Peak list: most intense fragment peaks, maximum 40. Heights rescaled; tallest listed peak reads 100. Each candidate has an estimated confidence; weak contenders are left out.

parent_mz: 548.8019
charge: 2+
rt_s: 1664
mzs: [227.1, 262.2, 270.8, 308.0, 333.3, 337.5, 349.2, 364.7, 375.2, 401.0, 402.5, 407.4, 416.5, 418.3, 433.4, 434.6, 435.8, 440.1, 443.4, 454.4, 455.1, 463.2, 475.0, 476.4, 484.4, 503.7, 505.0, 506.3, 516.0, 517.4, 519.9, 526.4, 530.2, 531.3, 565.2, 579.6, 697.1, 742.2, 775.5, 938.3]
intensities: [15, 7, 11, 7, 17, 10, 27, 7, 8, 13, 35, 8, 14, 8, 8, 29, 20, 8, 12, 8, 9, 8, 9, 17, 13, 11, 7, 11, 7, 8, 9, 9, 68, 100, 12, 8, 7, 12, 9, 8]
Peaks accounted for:
ion	m/z
y2 +DK	262.2
y3 +S	349.2
y7	775.5
b5-H2O	530.2
a4	407.4
Top candidate: TGYLIISSDK 98%
Modifications: none
Chemical formula: C49H81N11O17
Calculated monoisotopic mass: 1095.5812 Da
Bonds covered: 3 of 9
From protein: ATP synthase gamma chain (atpG, A0A2T5IN58)
Protein positions: 93-102
Species: Trichococcus patagoniensis

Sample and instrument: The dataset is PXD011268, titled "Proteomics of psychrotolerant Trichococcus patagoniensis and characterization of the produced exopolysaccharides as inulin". Sample species: Trichococcus patagoniensis. The proteins were cleaved with trypsin. Note that the data were acquired on LTQ Orbitrap with CID fragmentation. Low-resolution MS/MS; allow 0.5 m/z on fragment masses.